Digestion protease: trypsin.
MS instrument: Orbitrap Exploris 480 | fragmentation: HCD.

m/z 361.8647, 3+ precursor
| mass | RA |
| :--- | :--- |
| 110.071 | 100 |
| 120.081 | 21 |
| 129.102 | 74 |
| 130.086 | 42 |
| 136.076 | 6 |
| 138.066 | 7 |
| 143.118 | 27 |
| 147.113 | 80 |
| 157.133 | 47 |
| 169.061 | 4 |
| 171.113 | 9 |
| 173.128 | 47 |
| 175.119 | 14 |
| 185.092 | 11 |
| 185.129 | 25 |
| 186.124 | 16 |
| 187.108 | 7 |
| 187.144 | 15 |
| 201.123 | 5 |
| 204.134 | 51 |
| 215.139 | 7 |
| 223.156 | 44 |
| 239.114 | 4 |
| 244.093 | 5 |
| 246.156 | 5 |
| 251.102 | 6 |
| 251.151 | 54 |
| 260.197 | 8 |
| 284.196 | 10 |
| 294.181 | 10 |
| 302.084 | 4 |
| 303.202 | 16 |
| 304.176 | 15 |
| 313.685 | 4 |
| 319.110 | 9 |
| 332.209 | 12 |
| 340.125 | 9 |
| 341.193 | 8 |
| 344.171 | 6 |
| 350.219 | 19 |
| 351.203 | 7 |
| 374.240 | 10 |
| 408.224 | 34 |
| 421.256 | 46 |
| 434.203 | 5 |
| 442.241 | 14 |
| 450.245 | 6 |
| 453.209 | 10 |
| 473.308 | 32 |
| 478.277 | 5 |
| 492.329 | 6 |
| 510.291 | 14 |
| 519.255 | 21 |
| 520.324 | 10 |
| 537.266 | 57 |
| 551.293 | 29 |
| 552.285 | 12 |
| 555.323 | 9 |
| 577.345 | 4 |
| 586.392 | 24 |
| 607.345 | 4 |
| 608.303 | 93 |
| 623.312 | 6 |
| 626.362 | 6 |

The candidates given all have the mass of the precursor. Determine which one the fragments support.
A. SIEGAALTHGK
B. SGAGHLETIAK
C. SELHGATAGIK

Choose A, SIEGAALTHGK.

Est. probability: 0.99
Ion assignments: 110.07 imm(H); 129.10 y1-H2O; 130.09 y1-NH3; 147.11 y1; 173.13 a2; 186.12 y2-H2O; 187.11 y2-NH3; 201.12 b2; 204.13 y2; 313.69 y6²⁺; 341.19 y3; 442.24 y4; 555.32 y5; 626.36 y6